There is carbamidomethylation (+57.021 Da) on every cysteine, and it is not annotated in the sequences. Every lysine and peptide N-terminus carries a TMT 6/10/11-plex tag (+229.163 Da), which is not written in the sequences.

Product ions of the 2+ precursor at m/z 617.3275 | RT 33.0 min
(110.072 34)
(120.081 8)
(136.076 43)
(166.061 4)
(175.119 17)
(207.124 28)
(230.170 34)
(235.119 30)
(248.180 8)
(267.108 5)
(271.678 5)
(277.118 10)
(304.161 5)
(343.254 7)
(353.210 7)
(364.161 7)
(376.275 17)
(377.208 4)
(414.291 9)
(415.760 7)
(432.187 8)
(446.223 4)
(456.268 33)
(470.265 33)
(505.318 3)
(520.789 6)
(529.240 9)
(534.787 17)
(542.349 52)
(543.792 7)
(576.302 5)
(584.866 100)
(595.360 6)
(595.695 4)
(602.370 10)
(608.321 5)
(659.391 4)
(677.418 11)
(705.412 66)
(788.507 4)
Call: LAQYPHEF 99%
Chemical formula: C56[13C]4H85N12[15N]O15
Share of listed intensity explained: 62%
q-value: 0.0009
Taxon: Oceanidesulfovibrio marinus
Specificity: one end was not made by the enzyme
Order not shown by the fragments: none
Marked peaks:
110.072  immonium H
120.081  immonium F
136.076  immonium Y
207.124  int. PH-CO
230.170  intact tag
235.119  int. PH
267.108  int. HE
277.118  y2-H2O
343.254  b1
364.161  int. PHE
414.291  b2
432.187  y3
470.265  b6^2
529.240  y4
534.787  b7^2
542.349  b3
608.321  p-H2O^2
677.418  a4
705.412  b4

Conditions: Taxon: Oceanidesulfovibrio marinus. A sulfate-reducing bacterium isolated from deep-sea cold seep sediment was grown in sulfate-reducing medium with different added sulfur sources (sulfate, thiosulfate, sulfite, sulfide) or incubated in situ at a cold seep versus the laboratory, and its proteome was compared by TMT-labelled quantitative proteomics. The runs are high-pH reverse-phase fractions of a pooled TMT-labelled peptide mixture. Sample details: run type: fraction series; strain: CS1; material: cells. The enzyme used for digestion was trypsin. The fragmentation method was HCD, and the measurements were made on Q Exactive Plus.